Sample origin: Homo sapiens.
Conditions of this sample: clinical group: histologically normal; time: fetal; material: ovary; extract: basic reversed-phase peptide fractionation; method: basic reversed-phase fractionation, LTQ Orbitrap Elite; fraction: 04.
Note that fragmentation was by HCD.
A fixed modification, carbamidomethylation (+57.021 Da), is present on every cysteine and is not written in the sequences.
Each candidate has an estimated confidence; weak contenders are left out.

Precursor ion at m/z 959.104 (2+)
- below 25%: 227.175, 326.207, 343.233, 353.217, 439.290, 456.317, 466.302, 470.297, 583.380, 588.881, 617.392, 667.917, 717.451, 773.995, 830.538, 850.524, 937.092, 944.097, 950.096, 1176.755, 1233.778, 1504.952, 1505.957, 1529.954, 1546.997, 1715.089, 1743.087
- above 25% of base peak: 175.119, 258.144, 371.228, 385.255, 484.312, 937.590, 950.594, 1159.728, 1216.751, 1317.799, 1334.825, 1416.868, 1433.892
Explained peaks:
175.119,y1
385.255,y3
1176.755,y10
588.881,y10(2+)
1233.778,y11
617.392,y11(2+)
1334.825,y12
667.917,y12(2+)
773.995,y14(2+)
830.538,y15(2+)
258.144,b3
371.228,b4
484.312,b5
583.380,b6
1433.892,b14
717.451,b14(2+)
1743.087,b17
850.524,y7-17
1159.728,y10-17
1216.751,y11-17
1317.799,y12-17
1529.954,y14-17
353.217,b4-18
466.302,b5-18
1416.868,b14-17
343.233,a4
456.317,a5
1715.089,a17
950.096,parent-18(2+)
950.594,parent-17(2+)
227.175,int(LL)
Candidates: {"SGLLLVTGPLVLNRVPLR": "99%"}
PTMs: none; Elemental formula: C88H157N25O22; Matched intensity: 88%; Bond coverage: 9 of 17; Protein: Large ribosomal subunit protein eL6 (RPL6, Q02878); Protein positions: 170-187; Protein's organism: Homo sapiens; Observed mass: 1916.193 Da